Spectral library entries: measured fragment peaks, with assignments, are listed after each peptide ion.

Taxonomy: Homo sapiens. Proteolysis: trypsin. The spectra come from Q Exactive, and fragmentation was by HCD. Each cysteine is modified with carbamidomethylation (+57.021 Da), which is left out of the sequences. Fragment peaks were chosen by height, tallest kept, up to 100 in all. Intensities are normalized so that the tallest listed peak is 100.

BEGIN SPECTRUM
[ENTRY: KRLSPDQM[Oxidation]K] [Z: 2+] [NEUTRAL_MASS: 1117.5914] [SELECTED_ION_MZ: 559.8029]
#Mass  intensity %  Ion
527.8028  100  p-CH4SO²⁺
697.3969  30  b6
129.1021  29  y1-H2O
550.7731  27
825.4549  12  b7
183.0551  12
519.2917  11
147.1125  11  y1
314.1238  10
731.4022  9
454.7519  7
294.1478  7  y2
431.2072  7
518.7982  7
230.1497  7  y2-CH4SO
542.2742  6
374.2501  6
404.1961  6  y3-H2O
341.1805  6
405.1800  5  y3-NH3
428.2296  5
990.4209  5
208.1961  5
908.4948  5  b8-CH4SO
422.2070  4  y3
485.3166  4  b4
413.2328  3  b7²⁺
602.3627  3
495.7514  3  y8²⁺
268.1759  2  b2-NH3
358.2073  2  y3-CH4SO
926.5105  2
285.2020  2  b2
473.3206  2
175.1182  2
246.1562  2
486.7502  2  b8²⁺
303.8850  2
130.0858  2  y1-NH3
880.4980  2
413.1950  2
221.1034  2
431.2519  2
388.1157  2
713.3891  2
463.7572  2  y8-CH4SO²⁺
634.2836  2  y5
603.3090  2
541.2905  2
570.2911  2  y5-CH4SO
972.4955  2  b8
510.2864  2
910.4705  2
430.2048  1
551.7894  1
357.7152  1
110.0710  1
797.4579  1  a7
446.2382  1
468.6818  1
139.9460  1
488.0920  1
543.2698  1
340.1978  1  b6-H2O²⁺
668.5268  1
118.3364  1
285.1015  1
149.0213  1
499.5273  1
398.2864  1  b3
108.0562  1
825.5338  1
484.8921  1
967.4958  1
955.7327  1
183.0638  1
511.7756  1
192.2980  1
153.7877  1
185.0844  1
250.4604  1
END SPECTRUM
Confidence: 0.99

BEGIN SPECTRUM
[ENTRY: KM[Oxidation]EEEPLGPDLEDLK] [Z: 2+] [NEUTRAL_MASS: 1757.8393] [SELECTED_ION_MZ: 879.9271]
#Mass  intensity %  Ion
1096.5862  100  y10
847.9254  85  p-CH4SO²⁺
129.1021  74  y1-H2O
886.4492  41  y8
260.1967  40  y2
147.1125  32  y1
617.3489  25  y5
829.4275  22  y7
663.2633  21  b5
837.3967  20
1483.7155  19  y13
599.2665  19  b5-CH4SO
873.3995  17  b7
1435.6488  17  b13-CH4SO
1499.6576  16  b13
999.5289  15  y9
809.4035  14  b7-CH4SO
1354.6687  14  y12
212.1392  13  b2-CH4SO
375.2235  13  y3
1225.6302  13  y11
130.0861  12  y1-NH3
276.1372  12  b2
870.9186  12  p-H2O²⁺
175.1189  12
1566.7504  11  y14-CH4SO
930.4185  11  b8
185.1645  10
627.2573  10
1142.5015  9  b10
504.2657  8  y4
1207.6151  8  y11-H2O
839.4136  8
838.9222  8
570.2391  8  PDLED internal
1205.5438  8
1384.6846  8
866.4225  7  b8-CH4SO
1515.7743  7
1630.7422  7  y14
406.2085  7  y7-H2O²⁺
136.0753  7
535.1678  7  M[Oxidation]EEE internal
581.2537  7
226.1178  7
195.1122  6
406.1264  6  M[Oxidation]EE internal
294.1801  6
645.2495  6  b5-H2O
277.0840  6  M[Oxidation]E internal
534.2206  6  b4
1352.6981  6
950.4760  6
1100.4315  6
274.1018  6
1078.4958  6  b10-CH4SO
110.0712  6
870.4350  6
722.3658  5
213.1590  5
1289.7153  5
341.1804  5  b3-CH4SO
1320.6178  5
1255.5795  5  b11
1140.5222  5
1612.7294  5  b14
1293.7327  5
1099.4271  5
121.8401  5
186.1228  5
1336.6508  4  y12-H2O
480.2802  4
243.1446  4
470.2221  4  b4-CH4SO
1236.6176  4
1465.7106  4  y13-H2O
405.1792  4  b3
781.4059  4
1205.0406  4
270.1082  4  GPD internal
240.1339  4
1548.7363  4  b14-CH4SO
788.4176  4
1098.4297  4
259.0912  4  EE internal
343.1060  4
1213.5270  3
480.2433  3  PLGPD internal
323.1711  3
1150.5824  3
732.3806  3  y6
133.0427  3
358.1599  3  DLE internal
516.2094  2  b4-H2O
213.0863  2  PD internal
209.0916  2
387.1679  2  b3-H2O
1175.0028  2
998.5102  2
177.1014  2
END SPECTRUM
Confidence: 0.99

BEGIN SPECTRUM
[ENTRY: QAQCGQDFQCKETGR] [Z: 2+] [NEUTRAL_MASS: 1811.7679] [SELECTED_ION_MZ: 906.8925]
#Mass  intensity %  Ion
898.3792  100  p-NH3²⁺
897.8842  61  p-H2O²⁺
760.2936  41
1025.4813  35  y8
672.2861  31
1325.5885  30  y11
888.3895  26
798.8290  24  y13-NH3²⁺
1485.6158  24  y12
689.2554  23
809.3459  21
889.3757  21
1140.5068  20  y9
235.1188  20
543.2441  20
750.3559  19  y6
333.1875  19  y3
462.2299  17  y4
328.1612  16  b3
743.3134  14  y12²⁺
878.4124  14  y7
778.3033  14
542.2466  13
100.7088  13
671.2894  13
311.1346  13  b3-NH3
582.2841  12
807.3427  11  y13²⁺
590.3242  11  y5
661.2611  10
732.2952  9
759.2937  9
844.3851  9
526.1918  9
688.2552  9
819.3328  9
101.0711  9  a1
904.3989  9
842.8589  8  y14²⁺
232.1402  8  y2
1268.5651  8  y10
583.2999  8
798.3348  8  y13-H2O²⁺
364.1613  8
200.1027  7  b2
525.1941  7
175.1187  7  y1
541.2429  7
182.0923  6  b2-H2O
471.1641  6  b4-NH3
654.2753  6
581.7822  6
770.2903  6  b7-H2O
172.1077  6  a2
346.1174  6  QCG internal
1613.6703  6  y13
771.2713  6  b7-NH3
1468.6046  5  y12-NH3
663.2982  5  y11²⁺
310.1506  5  b3-H2O
461.1456  5  CGQD internal
1553.5913  5
1596.6514  4  y13-NH3
1308.5609  4  y11-NH3
303.8750  4
861.3890  4  y7-NH3
777.3052  4
597.2491  4
734.7998  4  y12-NH3²⁺
226.6057  4
110.0714  4
437.1777  4
660.2602  4
815.3938  4
524.1920  4
888.8770  3
731.2962  3
572.1773  3
226.5909  3
596.2426  3
183.0762  3  b2-NH3
272.0690  3
1463.5658  3  b12-NH3
426.2095  3
133.0427  3  C(cam) immonium
789.8196  3
129.1020  3
791.3361  3
545.2136  3  b5
155.0810  3
380.1560  3
852.8735  3
589.2028  3
687.2547  3
663.2387  3
758.2908  3
498.1980  3
207.1236  3
226.7284  2
225.5968  2
END SPECTRUM
Confidence: 0.99

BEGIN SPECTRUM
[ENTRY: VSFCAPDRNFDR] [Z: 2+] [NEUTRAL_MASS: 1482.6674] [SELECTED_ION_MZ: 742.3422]
#Mass  intensity %  Ion
175.1188  100  y1
1309.5623  58  b11
902.4098  47  y7-NH3
120.0808  34  F immonium
354.1824  32
733.8320  29  p-NH3²⁺
714.3383  24
733.3337  24  p-H2O²⁺
973.4464  23  y8-NH3
1133.4783  16  y9-NH3
1327.5730  13
316.1655  12  b3-H2O
129.1022  11
696.8338  10
428.2343  9
859.4052  9
187.1076  9  b2
649.2902  9  y10²⁺
133.0429  9  C(cam) immonium
533.2462  8  y4-H2O
707.3568  8  y5
690.3317  8  y5-NH3
112.0871  8  R-NH3 immonium
551.2565  8  y4
693.3037  8  y11²⁺ 13C
1367.5806  8  y11-NH3
495.7412  7  y8²⁺
689.3456  7  y5-H2O
159.1127  6  a2
692.8052  6  y11²⁺
460.2216  6  y7²⁺
165.1022  6
1280.5443  6  y10-NH3
771.3977  6
745.3247  6  PDRNFD internal
110.0716  6
232.0747  5  CA internal
395.1381  5  SFC internal
375.1658  5
1237.5710  5
727.3325  5
116.0708  5
451.7088  5  y7-NH3²⁺
308.1057  5  FC internal
288.1340  5
351.2021  5
158.0920  5  y1-NH3
930.4418  5
466.1749  5  SFCA internal
488.2343  4
1090.4741  4
207.1128  4  SF-CO internal
185.7043  4
721.8260  4
640.7764  4  y10-NH3²⁺
721.3250  4
494.2037  4  b4
185.5791  4
575.7555  4  y9²⁺
304.1288  4
147.1126  4
403.1986  4
933.4262  4  b8
877.4157  4
204.0801  3  CA-CO internal
437.2122  3  y3
885.3857  3
273.1193  3  y2-NH3
290.1448  3  y2
534.2318  3  y4-NH3
185.6510  3
805.3542  3  y6-NH3
309.1564  3
571.7716  3
567.2407  3  y9-NH3²⁺
816.3599  3
157.1085  3  y1-H2O
379.1417  3  FCA internal
777.3206  3  b7
288.2025  3
334.1761  3  b3
1194.5303  3  b10
319.1104  3
327.1657  3
1292.5459  3  b11-NH3
185.6404  3
466.2113  3  a4
448.1633  3
217.0972  3  SF-H2O internal
1212.5497  2
950.4497  2
185.5202  2
145.5039  2
235.1074  2  SF internal
919.4346  2  y7
976.3875  2
1047.4640  2  b9
213.0870  2  PD internal
456.2234  2
728.2996  2
END SPECTRUM
Confidence: 0.99

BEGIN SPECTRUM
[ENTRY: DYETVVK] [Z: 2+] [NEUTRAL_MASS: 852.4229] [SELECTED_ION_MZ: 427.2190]
#Mass  intensity %  Ion
251.1022  100  a2
575.3390  38  y5
136.0755  35  Y immonium
129.1022  27  y1-H2O
246.1811  24  y2
147.1126  20  y1
446.2967  19  y4
274.6629  18
557.3286  15  y5-H2O
312.1551  14  ETV-H2O internal
548.3185  12
130.0862  11  y1-NH3
330.1656  11  ETV internal
233.0920  9
175.1189  8
201.1232  7  TV internal
213.0869  6  ET-H2O internal
451.2661  6
279.0972  6  b2
345.2491  6  y3
206.0813  6
191.0814  5
338.1820  5
183.1492  4
294.1446  4
231.0975  4  ET internal
265.1180  4  YE-CO internal
146.0598  4
261.0867  4  b2-H2O
188.0705  4
228.1703  3  y2-H2O
173.1285  3  TV-CO internal
384.2717  3
102.0553  3  E immonium
491.1759  3  b4-H2O
234.0760  3
185.1283  3
110.0715  3
379.1948  2
429.2330  2  ETVV internal
293.1128  2  YE internal
157.1333  2
107.0494  2
266.1493  2
738.4014  2  y6
157.0970  2
642.3567  2
171.1491  2
211.1443  2
147.0438  2
135.0676  2
284.1600  2
120.0809  2
418.2398  2
517.3088  2
539.3189  2
253.1658  2
383.2289  2
243.1340  2
195.0765  1
401.2394  1
288.2029  1
588.3519  1
487.3058  1
410.2519  1
169.0970  1
183.1130  1  TV-H2O internal
300.1920  1  TVV internal
258.1444  1
475.2182  1
119.0494  1
370.2085  1
199.1807  1
290.1459  1
216.0655  1
612.3242  1
498.2347  1
261.1555  1
486.3016  1
394.1600  1  YET internal
192.1019  1
330.1855  1
408.1404  1  b3
END SPECTRUM
Confidence: 0.99

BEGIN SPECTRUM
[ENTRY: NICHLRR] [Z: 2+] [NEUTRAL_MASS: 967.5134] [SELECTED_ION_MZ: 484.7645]
#Mass  intensity %  Ion
406.7401  100
476.2778  80
129.1021  62
175.1188  54  y1
200.1393  53  a2
724.3658  40  y5-NH3
454.7750  35
475.7859  35
476.2480  33  p-NH3²⁺
463.7798  32
227.1024  29
258.1807  26
110.0714  22  H immonium
157.1084  20  y1-H2O
251.1498  17
466.2849  16
564.3364  15  y4-NH3
147.1127  14
812.4160  14
501.3019  13
112.0871  12  R-NH3 immonium
371.1994  12  y5²⁺
794.3984  12
228.1343  12  b2
424.2210  11
199.1075  11
432.7349  11
439.2587  10
240.1343  10
356.2028  10
355.1980  10
130.0861  10
683.4304  10
183.1127  9
812.4775  8
681.3620  8
362.6869  8  y5-NH3²⁺
427.7451  8  y6²⁺
286.1522  7
223.1552  7
677.3441  7
133.0427  7  C(cam) immonium
741.3918  7  y5
244.1287  7
356.1804  7
581.3615  7  y4
186.1232  7
257.1967  6
136.0754  6
467.7652  6
378.7161  6
155.1174  6
562.3171  6
585.2911  6
657.2601  5
455.7676  5
387.2248  5
388.1641  5  b3
275.2075  5
467.2715  5
446.2617  5
811.4323  5
298.0972  5
291.1844  5  y4²⁺
398.2278  5
301.1284  5
207.7369  5
638.3066  4  b5
419.2274  4  y6-NH3²⁺
435.2785  4
342.2181  4
795.4571  4
226.1180  4
115.0867  4
113.0710  4
491.2825  4
567.2824  4  CHLR internal
158.0920  4  y1-NH3
525.2220  4  b4
303.8823  3
604.3401  3
258.1436  2
666.4040  2
778.3902  2
314.1937  2  y2-NH3
246.1812  2
427.2762  2  y3-NH3
527.3280  2
415.2380  2
354.1727  2
116.0704  2
397.7353  2
854.4342  2
102.0550  2
766.4126  2
423.2762  2
282.6716  2  y4-NH3²⁺
467.7340  2
459.2248  2
777.4350  2
END SPECTRUM
Confidence: 0.99